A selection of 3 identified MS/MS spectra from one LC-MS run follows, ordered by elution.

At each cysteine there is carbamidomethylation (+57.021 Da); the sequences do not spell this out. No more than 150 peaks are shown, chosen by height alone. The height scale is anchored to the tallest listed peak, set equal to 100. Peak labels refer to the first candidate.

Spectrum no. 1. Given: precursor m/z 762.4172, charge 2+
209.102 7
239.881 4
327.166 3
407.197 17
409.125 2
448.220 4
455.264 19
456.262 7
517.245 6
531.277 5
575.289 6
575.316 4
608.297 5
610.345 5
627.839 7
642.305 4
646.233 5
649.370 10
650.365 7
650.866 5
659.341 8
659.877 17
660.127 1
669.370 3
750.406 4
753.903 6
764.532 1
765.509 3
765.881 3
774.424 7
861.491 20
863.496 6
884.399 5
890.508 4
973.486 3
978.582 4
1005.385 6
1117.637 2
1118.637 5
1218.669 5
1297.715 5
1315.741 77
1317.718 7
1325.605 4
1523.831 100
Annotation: 209.102: b2 | 327.166: internal PTQ | 407.197: b4 | 517.245: b5-H2O | 649.370: y11-H2O++ | 753.903: precursor-NH3++ | 861.491: y7 | 1117.637: y9 | 1218.669: y10 | 1297.715: y11-H2O | 1315.741: y11 | 1523.831: precursor
Best hit: AHPTQKPEALLYR
Match probability: 0.90
Other candidates: none close
Backbone bonds with an ion: 4 of 12

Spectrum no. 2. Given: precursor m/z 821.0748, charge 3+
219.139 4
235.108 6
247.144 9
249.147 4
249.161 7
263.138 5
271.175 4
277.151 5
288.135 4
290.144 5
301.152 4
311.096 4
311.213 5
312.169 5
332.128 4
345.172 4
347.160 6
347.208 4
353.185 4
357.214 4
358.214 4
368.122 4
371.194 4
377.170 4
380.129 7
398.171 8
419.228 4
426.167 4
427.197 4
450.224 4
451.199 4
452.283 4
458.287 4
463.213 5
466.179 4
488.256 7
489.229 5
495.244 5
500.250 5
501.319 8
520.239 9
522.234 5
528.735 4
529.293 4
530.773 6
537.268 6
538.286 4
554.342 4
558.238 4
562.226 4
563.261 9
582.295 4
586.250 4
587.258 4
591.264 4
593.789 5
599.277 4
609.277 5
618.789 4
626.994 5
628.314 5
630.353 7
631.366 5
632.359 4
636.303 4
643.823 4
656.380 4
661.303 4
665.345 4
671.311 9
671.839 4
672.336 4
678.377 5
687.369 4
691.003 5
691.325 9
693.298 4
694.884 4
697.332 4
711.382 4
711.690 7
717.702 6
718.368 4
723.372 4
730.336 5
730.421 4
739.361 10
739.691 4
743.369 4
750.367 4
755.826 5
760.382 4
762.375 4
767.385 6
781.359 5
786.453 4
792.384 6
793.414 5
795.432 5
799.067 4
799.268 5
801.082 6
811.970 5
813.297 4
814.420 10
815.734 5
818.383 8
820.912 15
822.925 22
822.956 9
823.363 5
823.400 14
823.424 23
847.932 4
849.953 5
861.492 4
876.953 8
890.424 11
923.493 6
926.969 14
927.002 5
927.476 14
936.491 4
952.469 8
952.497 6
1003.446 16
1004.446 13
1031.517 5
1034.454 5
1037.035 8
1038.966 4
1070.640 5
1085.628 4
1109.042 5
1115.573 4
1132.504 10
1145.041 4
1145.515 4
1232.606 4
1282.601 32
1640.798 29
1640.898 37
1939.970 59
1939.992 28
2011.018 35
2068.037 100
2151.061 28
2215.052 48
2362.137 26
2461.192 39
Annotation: 247.144: b2 | 271.175: y2-NH3 | 368.122: internal HDD | 451.199: b4 | 501.319: y4 | 522.234: b5 | 591.264: b6-H2O | 609.277: b6 | 630.353: y5 | 691.325: y12++ | 739.361: y13-NH3++ | 786.453: y7 | 795.432: y14-H2O++ | 847.932: y15++ | 926.969: y17++ | 927.476: y17++ isotope | 1282.601: y11 | 1939.970: y18 | 2011.018: y19 | 2068.037: y20 | 2151.061: y21-CH4SO | 2215.052: y21 | 2362.137: y22 | 2461.192: precursor
Best hit: VFM(+15.99)GASTGSLLVHDDEGVENVLR
Match probability: 0.90
Other candidates: none close
Backbone bonds with an ion: 12 of 22
Probably co-isolated: AYYIQDAWDLNDR, charge 2, m/z 821.88; its peaks: 235.108: b2 | 290.144: y2 | 398.171: b3 | 818.383: y6 | 1004.446: y8 | 1132.504: y9

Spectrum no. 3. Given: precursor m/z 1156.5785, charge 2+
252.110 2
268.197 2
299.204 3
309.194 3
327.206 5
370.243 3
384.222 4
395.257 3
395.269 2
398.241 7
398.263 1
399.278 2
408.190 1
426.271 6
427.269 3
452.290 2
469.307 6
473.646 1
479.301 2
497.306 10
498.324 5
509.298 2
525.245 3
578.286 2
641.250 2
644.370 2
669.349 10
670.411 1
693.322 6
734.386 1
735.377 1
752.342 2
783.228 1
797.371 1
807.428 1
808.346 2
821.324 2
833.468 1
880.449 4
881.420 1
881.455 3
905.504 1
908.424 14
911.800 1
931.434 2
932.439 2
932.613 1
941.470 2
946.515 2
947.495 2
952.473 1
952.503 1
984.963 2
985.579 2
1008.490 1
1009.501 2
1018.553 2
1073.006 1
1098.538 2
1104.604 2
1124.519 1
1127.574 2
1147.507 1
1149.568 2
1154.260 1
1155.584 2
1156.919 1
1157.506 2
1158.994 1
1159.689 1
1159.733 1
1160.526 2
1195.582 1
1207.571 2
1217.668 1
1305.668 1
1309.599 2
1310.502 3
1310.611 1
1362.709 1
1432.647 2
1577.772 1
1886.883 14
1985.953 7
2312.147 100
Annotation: 309.194: b4-H2O | 327.206: b4 | 408.190: internal PYF | 426.271: b5 | 479.301: b6-H2O | 497.306: b6 | 669.349: y6 | 693.322: internal PYFVDA | 880.449: y8 | 881.455: y8 isotope | 908.424: y17++ | 984.963: y19-NH3++ | 1008.490: y10 | 1309.599: y13 | 1310.611: y13 isotope | 1886.883: y18 | 1985.953: y19 | 2312.147: precursor
Best hit: GLGVVAPYFVDADGAPNPGGWPR
Match probability: 0.90
Other candidates: none close
Backbone bonds with an ion: 7 of 22

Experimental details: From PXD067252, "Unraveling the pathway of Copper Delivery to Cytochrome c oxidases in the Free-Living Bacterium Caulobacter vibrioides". The sample analysed here came from Caulobacter vibrioides NA1000. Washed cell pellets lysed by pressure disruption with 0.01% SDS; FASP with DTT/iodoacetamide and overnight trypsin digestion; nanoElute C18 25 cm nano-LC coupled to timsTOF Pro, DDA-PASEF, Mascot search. Conditions of this sample: strain: NA1000; material: whole cells. Proteins were subjected to digestion with trypsin. Mass spectrometer used: timsTOF Pro.